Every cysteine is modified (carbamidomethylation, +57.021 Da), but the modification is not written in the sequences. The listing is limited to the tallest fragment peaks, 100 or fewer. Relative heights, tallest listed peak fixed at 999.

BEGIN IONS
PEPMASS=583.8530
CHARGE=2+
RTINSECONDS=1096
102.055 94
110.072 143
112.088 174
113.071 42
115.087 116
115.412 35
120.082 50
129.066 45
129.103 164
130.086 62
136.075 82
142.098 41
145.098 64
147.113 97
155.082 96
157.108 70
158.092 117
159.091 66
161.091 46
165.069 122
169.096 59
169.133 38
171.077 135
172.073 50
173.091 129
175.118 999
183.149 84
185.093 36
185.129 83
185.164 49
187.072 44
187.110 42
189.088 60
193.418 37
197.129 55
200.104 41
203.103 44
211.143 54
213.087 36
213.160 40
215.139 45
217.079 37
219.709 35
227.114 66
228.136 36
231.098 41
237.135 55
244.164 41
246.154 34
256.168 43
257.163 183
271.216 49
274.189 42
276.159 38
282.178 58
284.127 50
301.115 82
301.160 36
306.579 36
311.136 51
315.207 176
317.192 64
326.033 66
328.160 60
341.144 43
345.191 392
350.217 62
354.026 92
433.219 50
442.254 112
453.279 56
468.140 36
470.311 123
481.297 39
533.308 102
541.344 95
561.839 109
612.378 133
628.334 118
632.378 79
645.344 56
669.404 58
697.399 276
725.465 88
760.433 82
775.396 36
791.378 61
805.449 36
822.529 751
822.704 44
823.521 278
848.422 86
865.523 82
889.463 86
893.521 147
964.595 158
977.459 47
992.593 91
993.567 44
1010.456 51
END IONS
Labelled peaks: 112.088 -> R-NH3 immonium, 157.108 -> y1-H2O, 158.092 -> y1-NH3, 161.091 -> a2, 169.096 -> internal AP, 169.133 -> internal PV-CO, 171.077 -> b2-H2O, 175.118 -> y1, 183.149 -> internal PL-CO, 185.129 -> internal LA, 189.088 -> b2, 197.129 -> internal PV, 211.143 -> internal PL, 256.168 -> internal LAA, 257.163 -> y2-NH3, 274.189 -> y2, 317.192 -> a3, 328.160 -> b3-NH3, 345.191 -> b3, 453.279 -> y4-NH3, 470.311 -> y4, 481.297 -> y9-NH3++, 541.344 -> y5, 612.378 -> y6, 669.404 -> a7, 697.399 -> b7, 725.465 -> y7, 822.529 -> y8, 865.523 -> a9, 893.521 -> b9, 964.595 -> a10, 992.593 -> b10
Plausible peptides:
  TSRPLAAPVVR - 99%
PTMs: none
Formula: C51H91N17O14
Precursor mass error: -1.5 ppm
Explained intensity: 51%
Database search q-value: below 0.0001
From protein: Dihydrolipoyllysine-residue acyltransferase component of branched-chain alpha-ketoacid dehydrogenase complex (bkdC, O06159)
Residues: 115-125

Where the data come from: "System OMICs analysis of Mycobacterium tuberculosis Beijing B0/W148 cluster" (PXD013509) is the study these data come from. The sample was obtained from Mycobacterium tuberculosis. Sample details: material: cells; medium: Middlebrook 7H9 with OADC; extract: whole-cell lysate, in-gel trypsin digest. Cleaved with trypsin. MS used: Q Exactive.